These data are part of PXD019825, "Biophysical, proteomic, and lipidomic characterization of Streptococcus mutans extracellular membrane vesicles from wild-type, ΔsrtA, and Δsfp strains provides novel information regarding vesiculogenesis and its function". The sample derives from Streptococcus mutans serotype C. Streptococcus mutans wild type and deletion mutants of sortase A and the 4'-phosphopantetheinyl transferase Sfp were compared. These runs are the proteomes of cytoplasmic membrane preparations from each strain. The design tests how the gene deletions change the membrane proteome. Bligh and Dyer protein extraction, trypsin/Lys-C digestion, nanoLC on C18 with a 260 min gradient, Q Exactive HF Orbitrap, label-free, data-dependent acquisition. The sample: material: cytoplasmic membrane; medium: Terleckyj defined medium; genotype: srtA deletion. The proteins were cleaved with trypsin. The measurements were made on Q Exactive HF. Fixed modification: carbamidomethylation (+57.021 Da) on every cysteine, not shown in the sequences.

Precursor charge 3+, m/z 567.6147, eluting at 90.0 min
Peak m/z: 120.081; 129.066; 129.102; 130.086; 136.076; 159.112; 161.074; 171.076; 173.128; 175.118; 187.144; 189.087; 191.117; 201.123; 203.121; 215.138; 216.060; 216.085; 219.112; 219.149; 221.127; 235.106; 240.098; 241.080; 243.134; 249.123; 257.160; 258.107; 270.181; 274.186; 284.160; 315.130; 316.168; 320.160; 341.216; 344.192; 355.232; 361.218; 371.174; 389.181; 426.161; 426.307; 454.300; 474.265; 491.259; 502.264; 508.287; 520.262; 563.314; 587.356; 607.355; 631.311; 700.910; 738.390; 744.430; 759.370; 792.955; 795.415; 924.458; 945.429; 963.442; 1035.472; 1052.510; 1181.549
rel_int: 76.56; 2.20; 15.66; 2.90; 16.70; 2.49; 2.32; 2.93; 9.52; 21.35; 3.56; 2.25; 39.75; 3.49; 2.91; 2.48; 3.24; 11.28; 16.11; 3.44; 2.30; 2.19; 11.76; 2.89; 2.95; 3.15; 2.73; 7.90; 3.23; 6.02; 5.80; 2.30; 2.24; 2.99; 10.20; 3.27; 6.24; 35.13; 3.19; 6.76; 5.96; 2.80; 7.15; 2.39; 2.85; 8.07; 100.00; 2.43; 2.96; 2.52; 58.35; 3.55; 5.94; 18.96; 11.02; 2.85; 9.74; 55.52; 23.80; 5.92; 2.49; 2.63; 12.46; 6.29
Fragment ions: y1 +R (175.118); y2 +V (274.186); y3 +S (361.218); y4 +F (508.287); y5 +V (607.355); y6 +M (738.390); y7 +G (795.415); y8 +E (924.458); y9 +Q (1052.510); y10 +E (1181.549); b2 +AF (219.112); b3 +T (320.160); b9 (963.442); y2-NH3 (257.160); y3-NH3 (344.192); y4-NH3 (491.259); b4-H2O (389.181); b5-H2O (502.264); b6-H2O (631.311); b7-H2O (759.370); b9-H2O (945.429); a2 (191.117); internal TS-H2O (171.076); internal SL-CO (173.128); internal TS (189.087); internal SL (201.123); internal LE-CO (215.138); internal FT-CO (221.127); internal FS (235.106); internal EQ-H2O (240.098); internal LE (243.134); internal FT (249.123); internal EQ (258.107); internal QEG (315.130); immonium F (120.081)
Best hit: AFTSLEQEGMVFSVR, probability 0.99
Mods: none; Molecular formula: C75H117N19O24S; Monoisotopic mass: 1699.8240 Da; Precursor error: -1.0 ppm; Explained intensity: 78%; Cleavages seen: 12 of 14; Protein match: GntR family transcriptional regulator (IGS65_002340, A0AAX1K3N4); Residues: 54-68; Order not fixed by the main ion series: A1-F2, S4-L5